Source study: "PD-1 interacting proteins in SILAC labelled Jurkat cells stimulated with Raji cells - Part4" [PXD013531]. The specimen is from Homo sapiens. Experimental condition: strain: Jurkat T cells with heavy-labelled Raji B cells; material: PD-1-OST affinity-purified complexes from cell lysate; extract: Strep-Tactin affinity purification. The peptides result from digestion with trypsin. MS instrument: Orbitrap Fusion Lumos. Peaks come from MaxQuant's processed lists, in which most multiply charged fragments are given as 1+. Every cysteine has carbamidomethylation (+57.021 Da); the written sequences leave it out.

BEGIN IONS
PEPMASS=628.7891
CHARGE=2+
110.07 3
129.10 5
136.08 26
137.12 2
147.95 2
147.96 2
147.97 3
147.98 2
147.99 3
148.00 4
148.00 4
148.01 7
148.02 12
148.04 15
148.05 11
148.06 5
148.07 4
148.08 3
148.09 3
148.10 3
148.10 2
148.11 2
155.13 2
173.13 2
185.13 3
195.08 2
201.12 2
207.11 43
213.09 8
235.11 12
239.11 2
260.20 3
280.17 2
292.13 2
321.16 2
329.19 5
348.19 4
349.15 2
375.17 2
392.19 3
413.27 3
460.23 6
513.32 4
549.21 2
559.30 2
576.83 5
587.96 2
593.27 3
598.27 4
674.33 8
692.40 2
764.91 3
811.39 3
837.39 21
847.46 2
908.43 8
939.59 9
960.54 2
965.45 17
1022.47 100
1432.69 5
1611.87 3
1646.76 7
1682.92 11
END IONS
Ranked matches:
  AYGGAYDVMSSK[Label:13C(6)15N(2)] - 0.99
Modifications: a heavy SILAC label on K12 | Formula: C48[13C]6H81N11[15N]2O19S | Calculated mass: 1255.5634 Da | Precursor mass error: +0.2 ppm | Explained intensity: 58% | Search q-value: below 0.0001 | From protein: Propionyl-CoA carboxylase beta chain, mitochondrial (PCCB, P05166) | Measured neutral mass: 1255.564 Da | Residues the ladder does not order: none
Assignments:
  1022.47 y10
  207.11 a2
  136.08 imm Y
  837.39 y7
  965.45 y9
  235.11 b2
  674.33 y6
  908.43 y8
  460.23 y4
  329.19 y3
  593.27 y11(2+)
  137.12 y1-H2O
  559.30 y5
  321.16 a4
  155.13 y1
  292.13 b3
  349.15 b4